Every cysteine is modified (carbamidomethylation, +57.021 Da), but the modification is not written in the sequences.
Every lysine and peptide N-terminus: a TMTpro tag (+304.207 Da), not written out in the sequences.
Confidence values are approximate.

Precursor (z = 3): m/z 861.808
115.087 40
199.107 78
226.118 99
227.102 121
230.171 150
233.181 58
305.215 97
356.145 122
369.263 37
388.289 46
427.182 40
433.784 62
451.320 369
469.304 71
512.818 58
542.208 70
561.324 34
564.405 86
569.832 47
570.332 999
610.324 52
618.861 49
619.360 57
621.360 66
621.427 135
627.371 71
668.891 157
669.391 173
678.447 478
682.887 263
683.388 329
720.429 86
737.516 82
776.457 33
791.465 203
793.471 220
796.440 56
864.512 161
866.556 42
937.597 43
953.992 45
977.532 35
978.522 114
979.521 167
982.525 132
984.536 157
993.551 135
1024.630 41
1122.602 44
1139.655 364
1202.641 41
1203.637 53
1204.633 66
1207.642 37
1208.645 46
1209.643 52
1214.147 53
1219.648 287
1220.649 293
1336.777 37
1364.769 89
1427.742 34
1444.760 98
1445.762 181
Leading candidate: KEASDPQPEEADGGLK 0.99
Chemical formula: C93[13C]21H186N22[15N]6O38; Explained intensity: 71%; Backbone bonds with an ion: 15 of 15; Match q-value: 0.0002; Neutral mass: 2582.402 Da; Residues whose order the peaks leave open: none
Matched peaks:
  451.32 y1 +K
  564.41 y2 +L
  621.43 y3 +G
  678.45 y4 +G
  793.47 y5 +D
  864.51 y6 +A
  993.55 y7 +E
  1122.60 y8 +E
  1219.65 y9 +P
  610.32 y9++
  1444.76 y11 +PQ
  737.52 b1 +K
  369.26 b1++
  866.56 b2 +E
  433.78 b2++
  937.60 b3 +A
  469.30 b3++
  1024.63 b4 +S
  512.82 b4++
  1139.66 b5 +D
  570.33 b5++
  618.86 b6++ +P
  1364.77 b7 +Q
  682.89 b7++
  1427.74 y11-NH3
  561.32 b5-H2O++
  1336.78 a7
  199.11 int. PE-CO
  226.12 int. PQ
  227.10 int. PE
  356.15 int. PEE
  427.18 int. PEEA
  542.21 int. PEEAD
  305.22 cleaved tag
  619.36 b6++ M+1
  683.39 b7++ M+1
  1220.65 y9 M+1

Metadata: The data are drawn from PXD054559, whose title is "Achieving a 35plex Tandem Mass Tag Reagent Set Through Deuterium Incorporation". Species: Homo sapiens. Sample conditions: material: cells. Digestion enzyme: trypsin. The technique used to fragment the peptides was HCD.